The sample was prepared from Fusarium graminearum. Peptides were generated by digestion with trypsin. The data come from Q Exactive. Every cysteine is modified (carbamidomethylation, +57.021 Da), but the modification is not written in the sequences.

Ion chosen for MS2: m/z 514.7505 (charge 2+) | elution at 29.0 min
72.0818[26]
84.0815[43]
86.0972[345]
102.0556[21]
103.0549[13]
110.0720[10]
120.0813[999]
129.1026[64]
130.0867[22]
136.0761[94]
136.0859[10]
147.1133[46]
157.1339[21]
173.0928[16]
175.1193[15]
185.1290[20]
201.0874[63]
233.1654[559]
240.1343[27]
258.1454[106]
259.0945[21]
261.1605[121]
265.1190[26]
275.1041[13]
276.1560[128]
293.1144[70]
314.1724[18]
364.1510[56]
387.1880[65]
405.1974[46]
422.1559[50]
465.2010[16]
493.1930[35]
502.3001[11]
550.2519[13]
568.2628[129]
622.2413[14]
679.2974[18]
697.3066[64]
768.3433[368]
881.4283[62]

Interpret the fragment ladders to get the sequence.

The neutral mass is 1027.486 Da for the 2+ precursor at m/z 514.7505.

y ladder, starting at 19.018 for water plus a proton, read from the C-terminus:
y1 147.1133: +128.0955 = K
y2 276.1560: +129.0427 = E
y3 405.1974: +129.0414 = E
y4 568.2628: +163.0654 = Y
y5 697.3066: +129.0438 = E
y6 768.3433: +71.0367 = A
y7 881.4283: +113.0850 = L/I
How far from the last y ion to MH+? 147.07 = F

It matches FLAEYEEK, which is 1027.486 Da by calculation. The steps do not tell L from I, so the letters chosen there are not shown by the ladders.

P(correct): 0.99
Peak annotations: 84.0815 = immonium K-NH3, 86.0972 = immonium L/I, 102.0556 = immonium E, 120.0813 = immonium F, 129.1026 = y1-H2O, 130.0867 = y1-NH3, 136.0761 = immonium Y, 147.1133 = y1, 157.1339 = internal LA-CO, 173.0928 = internal AE-CO, 185.1290 = internal LA, 201.0874 = internal AE, 233.1654 = a2, 258.1454 = y2-H2O, 259.0945 = internal EE, 261.1605 = b2, 265.1190 = internal EY-CO, 275.1041 = internal EY-H2O, 276.1560 = y2, 293.1144 = internal EY, 314.1724 = internal LAE, 364.1510 = internal AEY, 387.1880 = y3-H2O, 405.1974 = y3, 422.1559 = internal EYE, 493.1930 = internal AEYE, 550.2519 = y4-H2O, 568.2628 = y4, 679.2974 = y5-H2O, 697.3066 = y5, 768.3433 = y6, 881.4283 = y7